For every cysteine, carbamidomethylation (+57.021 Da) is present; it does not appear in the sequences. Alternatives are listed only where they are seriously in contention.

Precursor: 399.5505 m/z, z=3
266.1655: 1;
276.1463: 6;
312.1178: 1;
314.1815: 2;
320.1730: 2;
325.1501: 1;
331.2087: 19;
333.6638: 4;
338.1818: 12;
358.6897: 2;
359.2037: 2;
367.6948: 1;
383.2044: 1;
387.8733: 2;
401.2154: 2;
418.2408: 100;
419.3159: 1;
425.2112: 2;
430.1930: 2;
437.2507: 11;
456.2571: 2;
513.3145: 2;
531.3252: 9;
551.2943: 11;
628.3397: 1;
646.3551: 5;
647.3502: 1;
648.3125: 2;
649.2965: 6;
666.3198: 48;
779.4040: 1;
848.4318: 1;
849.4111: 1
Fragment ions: 331.2087 y(3), 418.2408 y(4), 531.3252 y(5), 266.1655 y(5)²⁺, 646.3551 y(6), 338.1818 b(3), 437.2507 b(4), 551.2943 b(5), 666.3198 b(6), 333.6638 b(6)²⁺, 779.4040 b(7), 314.1815 y(3)-NH3, 401.2154 y(4)-NH3, 513.3145 y(5)-H2O, 628.3397 y(6)-H2O, 320.1730 b(3)-H2O, 648.3125 b(6)-H2O, 649.2965 b(6)-NH3, 325.1501 b(6)-NH3²⁺, 848.4318 b(8)-H2O, 849.4111 b(8)-NH3, 425.2112 b(8)-NH3²⁺, 430.1930 int TVND
Candidates, best first: {"HVTVNDLSVGR": 0.99}
Modified residues: none | Elemental formula: C50H85N17O17 | Theoretical neutral mass: 1195.6309 Da | Bonds covered: 6 of 10 | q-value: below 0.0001 | Protein: Alkyl hydroperoxide reductase C (ahpC, Q1DC07)

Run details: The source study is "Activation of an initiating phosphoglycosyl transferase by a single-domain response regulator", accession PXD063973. The biological source of the sample is Myxococcus xanthus DK 1622. Conditions of this sample: strain: DK1622 background; material: cells. The proteins underwent trypsin digestion. Mass spectrometer Orbitrap Exploris 480, fragmentation HCD.